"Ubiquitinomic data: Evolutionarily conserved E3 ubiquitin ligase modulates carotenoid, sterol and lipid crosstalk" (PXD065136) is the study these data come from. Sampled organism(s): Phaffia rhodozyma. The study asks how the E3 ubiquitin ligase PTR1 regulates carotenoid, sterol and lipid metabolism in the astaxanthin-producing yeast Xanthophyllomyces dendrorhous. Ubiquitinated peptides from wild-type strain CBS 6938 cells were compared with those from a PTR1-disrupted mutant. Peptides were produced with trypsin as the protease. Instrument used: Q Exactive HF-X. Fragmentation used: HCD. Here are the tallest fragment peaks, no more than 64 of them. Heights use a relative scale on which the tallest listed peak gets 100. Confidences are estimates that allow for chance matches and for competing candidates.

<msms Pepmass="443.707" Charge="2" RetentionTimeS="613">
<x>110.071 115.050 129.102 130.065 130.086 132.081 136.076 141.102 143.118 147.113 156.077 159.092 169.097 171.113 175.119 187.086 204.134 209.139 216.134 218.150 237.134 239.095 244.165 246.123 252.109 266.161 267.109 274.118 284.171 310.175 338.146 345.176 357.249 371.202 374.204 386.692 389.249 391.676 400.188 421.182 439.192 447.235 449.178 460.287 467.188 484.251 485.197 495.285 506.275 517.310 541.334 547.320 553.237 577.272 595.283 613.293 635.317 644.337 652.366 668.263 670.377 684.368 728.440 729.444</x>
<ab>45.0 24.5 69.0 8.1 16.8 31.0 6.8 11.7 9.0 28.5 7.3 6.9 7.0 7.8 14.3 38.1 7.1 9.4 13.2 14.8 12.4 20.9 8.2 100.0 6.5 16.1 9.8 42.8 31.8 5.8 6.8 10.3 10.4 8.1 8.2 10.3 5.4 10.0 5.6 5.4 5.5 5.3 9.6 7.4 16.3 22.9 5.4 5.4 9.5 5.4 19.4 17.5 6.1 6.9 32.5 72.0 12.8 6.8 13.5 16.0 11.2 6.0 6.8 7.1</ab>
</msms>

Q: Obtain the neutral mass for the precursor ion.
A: The m/z less the proton mass (1.00728), all multiplied by 2, is 885.399 Da.

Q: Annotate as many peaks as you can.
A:
147.113 → y1+ +K
284.171 → y2+ +H
484.251 → y4+ +AE
613.293 → y5+ +E
400.188 → y6++ +W
274.118 → b2+ +SW
129.102 → y1-H2O+
130.086 → y1-NH3+
266.161 → y2-H2O+
595.283 → y5-H2O+
391.676 → y6-NH3++
246.123 → a2+
338.146 → internal AEH
467.188 → internal EAEH
110.071 → Imm-H
159.092 → Imm-W

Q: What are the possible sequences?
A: SWEAEHK
Reliability: 99%
Other possibilities: -

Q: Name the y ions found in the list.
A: y1, y2, y4, y5 and y6.

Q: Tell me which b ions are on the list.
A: b2.

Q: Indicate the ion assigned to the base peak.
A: Ion a2+ is the peak at m/z 246.123: the first 2 residues (SW), charge 1+, minus CO.